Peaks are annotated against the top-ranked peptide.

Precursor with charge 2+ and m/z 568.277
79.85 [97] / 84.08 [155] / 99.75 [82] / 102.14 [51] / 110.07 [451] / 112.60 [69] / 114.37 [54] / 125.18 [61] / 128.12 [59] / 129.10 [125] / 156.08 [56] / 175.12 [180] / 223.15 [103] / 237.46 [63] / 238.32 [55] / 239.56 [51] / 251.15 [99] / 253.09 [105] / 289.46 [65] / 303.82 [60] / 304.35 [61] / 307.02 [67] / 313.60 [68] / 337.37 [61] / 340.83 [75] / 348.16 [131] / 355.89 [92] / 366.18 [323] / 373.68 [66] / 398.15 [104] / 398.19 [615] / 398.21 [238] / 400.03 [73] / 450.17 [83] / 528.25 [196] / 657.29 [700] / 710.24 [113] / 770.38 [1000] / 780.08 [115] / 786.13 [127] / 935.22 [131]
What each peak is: [(110.07, "immonium H"), (175.12, "y1"), (223.15, "int(HL-28)"), (251.15, "int(HL)"), (253.09, "int(DH)"), (348.16, "b3-18"), (366.18, "b3"), (528.25, "y4"), (657.29, "y5"), (770.38, "y6")]
Proposed sequence: LDHLEHSER (almost certain, 99%)
Modified residues: none
Elemental formula: C47H74N16O17
Calculated mass: 1134.5418 Da
Share of listed intensity explained: 51%
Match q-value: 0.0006
Protein: MICOS complex subunit MIC60 (A0A3Q0KGG3)
Organism: Schistosoma mansoni
Order taken from the database: L1-H3, H6-E8

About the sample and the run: Biological source: Schistosoma mansoni. The sample: material: esophageal fragment of adult worm; time: adult, 45 days after mouse infection. Enzyme used for proteolysis: trypsin. What were the spectra measured on? Q Exactive HF.